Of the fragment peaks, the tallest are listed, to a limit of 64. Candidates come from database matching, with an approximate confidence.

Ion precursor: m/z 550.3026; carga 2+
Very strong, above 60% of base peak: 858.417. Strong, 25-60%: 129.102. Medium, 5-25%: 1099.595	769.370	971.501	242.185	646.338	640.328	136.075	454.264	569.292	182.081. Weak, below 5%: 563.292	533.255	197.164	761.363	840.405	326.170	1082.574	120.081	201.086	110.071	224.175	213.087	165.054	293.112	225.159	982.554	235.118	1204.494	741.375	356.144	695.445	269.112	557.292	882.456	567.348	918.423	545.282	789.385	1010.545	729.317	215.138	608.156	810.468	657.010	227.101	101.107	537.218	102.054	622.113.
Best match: KLPDLKDAEA
Estimated confidence: 99%
Competing matches: none found
PTMs: none; Formula: C48H82N12O17; Calculated mass: 1098.5921 Da; Share of listed intensity explained: 61%; Bonds covered: 8 of 9; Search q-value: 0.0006; Source protein: Mitochondrial import receptor subunit TOM20 homolog (TOMM20, Q15388); Residues: 56-65; Order taken from the database: A8-E9
Marked peaks: 101.107: a1; 102.054: Imm-E; 201.086: y2-18; 213.087: int. PD; 224.175: b2-18; 225.159: b2-17; 242.185: b2; 326.170: int. LPD; 454.264: b4; 533.255: y5; 567.348: b5; 569.292: int. PDLKD; 640.328: int. PDLKDA; 646.338: y6; 695.445: b6; 761.363: y7; 810.468: b7; 840.405: y8-18; 858.417: y8; 971.501: y9; 982.554: a9; 1010.545: b9; 1099.595: parent

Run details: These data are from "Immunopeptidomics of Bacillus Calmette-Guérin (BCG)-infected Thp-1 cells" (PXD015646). Conditions of this sample: organism: Homo sapiens infected with Mycobacterium bovis BCG; strain: THP-1; material: macrophage-like cells (PMA-differentiated); treatment: infection with BCG-GFP; extract: HLA class I-bound peptides (W6/32 immunoprecipitation); fraction: pooled even HPLC fractions. Digestion protocol: none (no protease). What were the spectra measured on? Orbitrap Fusion Lumos.